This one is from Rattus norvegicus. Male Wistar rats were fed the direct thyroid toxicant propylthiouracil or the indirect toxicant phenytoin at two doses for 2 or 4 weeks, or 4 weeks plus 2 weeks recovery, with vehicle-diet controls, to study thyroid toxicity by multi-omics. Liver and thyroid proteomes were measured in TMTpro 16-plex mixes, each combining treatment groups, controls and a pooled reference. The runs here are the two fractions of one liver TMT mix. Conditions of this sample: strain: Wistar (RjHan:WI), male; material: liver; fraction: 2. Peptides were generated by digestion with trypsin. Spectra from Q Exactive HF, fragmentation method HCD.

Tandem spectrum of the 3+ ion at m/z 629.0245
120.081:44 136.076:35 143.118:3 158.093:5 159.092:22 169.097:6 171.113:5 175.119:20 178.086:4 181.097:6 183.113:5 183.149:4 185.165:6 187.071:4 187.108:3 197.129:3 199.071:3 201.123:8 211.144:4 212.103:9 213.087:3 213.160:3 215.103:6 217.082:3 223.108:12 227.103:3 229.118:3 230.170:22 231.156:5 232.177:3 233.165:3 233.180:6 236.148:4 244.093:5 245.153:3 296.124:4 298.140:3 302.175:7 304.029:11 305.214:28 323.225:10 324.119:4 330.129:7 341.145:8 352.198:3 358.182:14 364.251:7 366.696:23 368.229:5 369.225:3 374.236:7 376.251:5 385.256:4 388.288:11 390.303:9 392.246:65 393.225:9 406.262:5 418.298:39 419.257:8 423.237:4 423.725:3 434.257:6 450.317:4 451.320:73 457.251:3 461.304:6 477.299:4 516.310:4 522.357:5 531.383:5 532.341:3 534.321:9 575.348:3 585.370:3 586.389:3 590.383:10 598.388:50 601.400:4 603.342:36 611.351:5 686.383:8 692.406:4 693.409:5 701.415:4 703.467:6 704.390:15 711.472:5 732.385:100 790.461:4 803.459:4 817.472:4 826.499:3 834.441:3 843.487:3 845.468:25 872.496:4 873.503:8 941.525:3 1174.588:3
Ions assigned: 451.320 = y(1) +K[TMTpro], 598.388 = y(2) +F, 711.472 = y(3) +L, 826.499 = y(4) +D, 941.525 = y(5) +D, 392.246 = b(1) +[TMTpro]-S, 603.342 = b(3) +PN, 732.385 = b(4) +E, 845.468 = b(5) +L, 1174.588 = b(8) +VDD, 364.251 = a(1), 461.304 = a(2), 575.348 = a(3), 704.390 = a(4), 817.472 = a(5), 185.165 = internal-LV-CO, 187.108 = internal-VD-CO, 201.123 = internal-DL-CO, 212.103 = internal-PN, 213.160 = internal-LV, 215.103 = internal-VD, 229.118 = internal-DL, 244.093 = internal-NE, 330.129 = internal-VDD, 341.145 = internal-PNE, 120.081 = F immonium, 305.214 = intact tag
Plausible peptides:
* [TMTpro]-SPNELVDDLFK[TMTpro] (confidence 99%)
Modified residues: a TMTpro tag on the N-terminus and a TMTpro tag on K11 | Formula: C73[13C]14H139N15[15N]4O26 | Calculated mass: 1884.0490 Da | Precursor error: +1.4 ppm | Intensity explained: 51% | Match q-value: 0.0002 | From protein: NSFL1 cofactor p47 (Nsfl1c, O35987) | Location: 114-124 | Neutral mass: 1884.052 Da